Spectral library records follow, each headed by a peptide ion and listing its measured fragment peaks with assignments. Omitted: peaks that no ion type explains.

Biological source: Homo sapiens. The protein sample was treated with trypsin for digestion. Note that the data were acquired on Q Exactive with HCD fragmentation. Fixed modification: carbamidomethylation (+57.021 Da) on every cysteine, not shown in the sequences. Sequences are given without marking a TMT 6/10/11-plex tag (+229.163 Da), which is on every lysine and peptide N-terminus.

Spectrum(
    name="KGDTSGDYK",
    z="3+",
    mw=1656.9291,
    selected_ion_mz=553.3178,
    mz=[136.0758, 230.1701, 294.2183, 322.7284, 376.2759, 380.2417, 430.7653, 539.3394, 547.3116, 560.3055, 587.4283, 641.8398, 711.3881, 759.4771, 798.4195, 899.4671, 1004.5798, 1071.5183, 1119.6042],
    y=[11, 78, 4, 3, 38, 100, 3, 60, 7, 57, 6, 3, 10, 11, 9, 27, 3, 10, 18],
    ion=["Imm-Y", "cleaved tag", "b1^2", "b2^2", "y1", "b3^2", "b4^2", "y2", "precursor-H2O^3", "b7^2", "b1", "b8^2", "y4", "b3", "y5", "y6", "b6", "y8", "b7"]
)
P(correct): 99%

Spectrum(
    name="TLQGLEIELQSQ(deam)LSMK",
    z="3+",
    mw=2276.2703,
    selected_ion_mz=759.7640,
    mz=[189.0870, 198.0874, 199.0715, 215.1390, 216.0977, 217.0821, 225.1234, 230.1701, 242.1498, 243.1337, 300.1554, 331.2184, 354.1651, 372.1758, 376.2756, 416.3101, 444.3018, 507.3162, 572.3614, 594.3483, 612.3546, 629.3816, 707.4326, 714.4698, 742.4661, 836.4724, 843.5136, 871.5089, 923.5067, 956.5950, 984.5926, 1033.5530, 1034.5441, 1051.5614, 1085.6370, 1113.6351, 1164.6520, 1226.7184],
    y=[2, 6, 4, 8, 3, 5, 9, 29, 7, 15, 2, 6, 2, 2, 46, 2, 9, 31, 20, 59, 2, 36, 30, 7, 34, 7, 7, 100, 19, 2, 21, 3, 4, 5, 3, 41, 3, 9],
    ion=["int SQ(deam)-CO", "int QS-H2O", "int SQ(deam)-H2O", "int LE-CO", "int QS", "int SQ(deam)", "int LE-H2O", "cleaved tag", "int LQ", "int LE", "int GLE", "b1", "int EIE-H2O", "int EIE", "y1", "a2", "b2", "y2", "b3", "y3", "b4-NH3", "b4", "y4", "a5", "b5", "y5", "a6", "b6", "y6", "a7", "b7", "y7-H2O", "y7-NH3", "y7", "a8", "b8", "y8", "b9"]
)
P(correct): 90%
Other contenders: TIQGLEIELQSQ(deam)LSMK (10%)